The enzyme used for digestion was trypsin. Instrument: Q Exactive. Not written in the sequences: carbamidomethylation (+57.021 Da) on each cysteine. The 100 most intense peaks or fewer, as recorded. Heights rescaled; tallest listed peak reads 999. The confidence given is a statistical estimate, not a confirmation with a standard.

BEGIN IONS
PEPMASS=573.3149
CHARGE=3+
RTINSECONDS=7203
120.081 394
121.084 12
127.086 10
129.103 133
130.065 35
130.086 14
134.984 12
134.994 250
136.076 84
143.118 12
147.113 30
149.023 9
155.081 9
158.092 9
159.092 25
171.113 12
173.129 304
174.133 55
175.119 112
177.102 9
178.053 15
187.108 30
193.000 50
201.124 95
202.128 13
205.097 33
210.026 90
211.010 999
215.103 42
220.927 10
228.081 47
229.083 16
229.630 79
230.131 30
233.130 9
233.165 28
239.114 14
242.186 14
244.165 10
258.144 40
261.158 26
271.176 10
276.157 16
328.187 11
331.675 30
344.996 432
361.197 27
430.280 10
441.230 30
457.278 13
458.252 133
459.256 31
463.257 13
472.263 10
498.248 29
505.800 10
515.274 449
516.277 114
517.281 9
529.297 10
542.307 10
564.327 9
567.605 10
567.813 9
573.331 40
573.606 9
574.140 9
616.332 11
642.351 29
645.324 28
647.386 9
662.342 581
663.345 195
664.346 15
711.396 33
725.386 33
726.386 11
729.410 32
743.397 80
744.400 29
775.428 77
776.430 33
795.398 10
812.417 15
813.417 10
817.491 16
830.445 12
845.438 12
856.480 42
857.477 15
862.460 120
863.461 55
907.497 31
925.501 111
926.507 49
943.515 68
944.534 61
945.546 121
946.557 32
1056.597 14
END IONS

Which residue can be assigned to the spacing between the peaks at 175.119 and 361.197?
Spacing 186.078 -> tryptophan (W), residue mass 186.079.

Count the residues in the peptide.
15 residues.

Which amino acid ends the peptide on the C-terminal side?
Arginine, symbol R.

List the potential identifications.
VDLKGETLSIFGPWR
Match probability: 0.99

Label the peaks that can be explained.
  175.12 y1
  361.20 y2
  458.25 y3
  229.63 y3^2
  515.27 y4
  258.14 y4^2
  662.34 y5
  331.68 y5^2
  775.43 y6
  862.46 y7
  215.10 b2
  328.19 b3
  642.35 b6
  743.40 b7
  856.48 b8
  943.52 b9
  472.26 b9^2
  1056.60 b10
  158.09 y1-NH3
  441.23 y3-NH3
  498.25 y4-NH3
  845.44 y7-NH3
  725.39 b7-H2O
  925.50 b9-H2O
  463.26 b9-H2O^2
  187.11 a2
  127.09 int(GP-CO)
  155.08 int(GP)
  173.13 int(LS-CO)
  177.10 int(FG-CO)
  201.12 int(LS)
  205.10 int(FG)
  242.19 int(LK)
  120.08 Imm-F
  159.09 Imm-W
  121.08 Imm-F+i
  174.13 int(LS-CO)+i
  202.13 int(LS)+i
  230.13 y3^2+i
  459.26 y3+i
  516.28 y4+i
  517.28 y4+2i
  663.35 y5+i
  664.35 y5+2i
  726.39 b7-H2O+i
  744.40 b7+i
  776.43 y6+i
  857.48 b8+i
  863.46 y7+i
  926.51 b9-H2O+i

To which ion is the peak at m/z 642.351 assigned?
The ion b6 gives the peak at m/z 642.351; it corresponds to the first 6 residues (VDLKGE), charge 1+.

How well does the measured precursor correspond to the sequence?
Error +1.7 ppm vs. calculated m/z 573.3139.

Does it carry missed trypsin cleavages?
Yes; the enzyme missed 1, after K4.

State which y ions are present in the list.
y1, y2, y3, y4, y5, y6 and y7.